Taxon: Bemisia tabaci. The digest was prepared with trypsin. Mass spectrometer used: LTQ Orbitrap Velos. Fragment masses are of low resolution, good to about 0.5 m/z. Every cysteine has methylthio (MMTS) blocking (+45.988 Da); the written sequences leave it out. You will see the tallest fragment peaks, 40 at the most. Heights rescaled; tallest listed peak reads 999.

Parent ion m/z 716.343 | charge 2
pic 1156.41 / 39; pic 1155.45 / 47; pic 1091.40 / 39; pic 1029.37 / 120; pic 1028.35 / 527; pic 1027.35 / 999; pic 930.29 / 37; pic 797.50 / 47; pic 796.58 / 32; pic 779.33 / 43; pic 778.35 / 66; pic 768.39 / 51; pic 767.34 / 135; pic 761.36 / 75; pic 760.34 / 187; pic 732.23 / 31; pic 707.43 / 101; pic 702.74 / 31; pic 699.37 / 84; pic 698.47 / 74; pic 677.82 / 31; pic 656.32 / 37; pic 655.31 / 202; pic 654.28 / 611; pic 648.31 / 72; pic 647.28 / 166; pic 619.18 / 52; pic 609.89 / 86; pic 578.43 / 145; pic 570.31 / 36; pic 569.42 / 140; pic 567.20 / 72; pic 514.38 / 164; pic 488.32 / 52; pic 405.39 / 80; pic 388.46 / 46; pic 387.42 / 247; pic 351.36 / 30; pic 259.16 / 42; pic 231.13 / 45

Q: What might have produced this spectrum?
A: EFQPYISSEFGK
Match confidence: confident

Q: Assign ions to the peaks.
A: y9 = 1027.35; y6 = 654.28; y9 isotope = 1028.35; y6 isotope = 655.31; b6-H2O = 760.34; b5-H2O = 647.28; y9++ = 514.38; y10++ = 578.43; y10-H2O++ = 569.42; y7 = 767.34; precursor-H2O++ = 707.43; y5 = 567.20; b6 = 778.35; y7 isotope = 768.39; y10 = 1155.45; b6 isotope = 779.33; b2-H2O = 259.16; y10 isotope = 1156.41; y8 = 930.29; y3 = 351.36

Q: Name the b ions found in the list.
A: b6.